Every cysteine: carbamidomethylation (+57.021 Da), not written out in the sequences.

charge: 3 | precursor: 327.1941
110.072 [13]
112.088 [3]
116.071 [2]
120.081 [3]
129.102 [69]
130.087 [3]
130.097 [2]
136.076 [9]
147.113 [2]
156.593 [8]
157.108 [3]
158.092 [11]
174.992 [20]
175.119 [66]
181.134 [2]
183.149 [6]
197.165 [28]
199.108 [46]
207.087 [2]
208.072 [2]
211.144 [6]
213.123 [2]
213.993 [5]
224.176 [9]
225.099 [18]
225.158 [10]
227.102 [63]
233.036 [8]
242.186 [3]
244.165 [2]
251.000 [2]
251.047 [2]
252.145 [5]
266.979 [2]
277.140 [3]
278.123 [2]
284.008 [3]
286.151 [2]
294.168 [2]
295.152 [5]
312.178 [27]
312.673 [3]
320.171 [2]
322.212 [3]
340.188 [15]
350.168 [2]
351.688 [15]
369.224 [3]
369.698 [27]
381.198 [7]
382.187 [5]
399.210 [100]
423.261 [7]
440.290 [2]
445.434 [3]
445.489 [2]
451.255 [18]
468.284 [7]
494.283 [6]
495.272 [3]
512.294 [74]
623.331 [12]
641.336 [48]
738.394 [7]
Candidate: KLPEISHR, probability 0.99
Mods: none
Theoretical neutral mass: 978.5611 Da
Precursor error: -0.6 ppm
Explained intensity: 75%
Cleavages seen: 6 of 7
Precursor neutral mass: 978.560 Da
Peaks accounted for:
110.072 [13] <immonium H>
112.088 [3] <immonium R-NH3>
116.071 [2] <none>
120.081 [3] <none>
129.102 [69] <none>
130.087 [3] <none>
130.097 [2] <none>
136.076 [9] <none>
147.113 [2] <none>
156.593 [8] <y2²⁺>
157.108 [3] <y1-H2O>
158.092 [11] <y1-NH3>
174.992 [20] <none>
175.119 [66] <y1>
181.134 [2] <none>
183.149 [6] <internal LP-CO>
197.165 [28] <none>
199.108 [46] <internal PE-CO>
207.087 [2] <internal SH-H2O>
208.072 [2] <none>
211.144 [6] <internal LP>
213.123 [2] <none>
213.993 [5] <none>
224.176 [9] <b2-H2O>
225.099 [18] <internal SH>
225.158 [10] <b2-NH3>
227.102 [63] <internal PE>
233.036 [8] <none>
242.186 [3] <b2>
244.165 [2] <none>
251.000 [2] <none>
251.047 [2] <none>
252.145 [5] <none>
266.979 [2] <none>
277.140 [3] <none>
278.123 [2] <none>
284.008 [3] <none>
286.151 [2] <none>
294.168 [2] <y2-H2O>
295.152 [5] <y2-NH3>
312.178 [27] <y2>
312.673 [3] <none>
320.171 [2] <none>
322.212 [3] <b3-NH3>
340.188 [15] <internal LPE>
350.168 [2] <none>
351.688 [15] <none>
369.224 [3] <none>
369.698 [27] <y6²⁺>
381.198 [7] <y3-H2O>
382.187 [5] <y3-NH3>
399.210 [100] <y3>
423.261 [7] <none>
440.290 [2] <a4>
445.434 [3] <none>
445.489 [2] <none>
451.255 [18] <b4-NH3>
468.284 [7] <b4>
494.283 [6] <y4-H2O>
495.272 [3] <y4-NH3>
512.294 [74] <y4>
623.331 [12] <y5-H2O>
641.336 [48] <y5>
738.394 [7] <y6>

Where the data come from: The origin of the sample is Homo sapiens. Fragmented using HCD.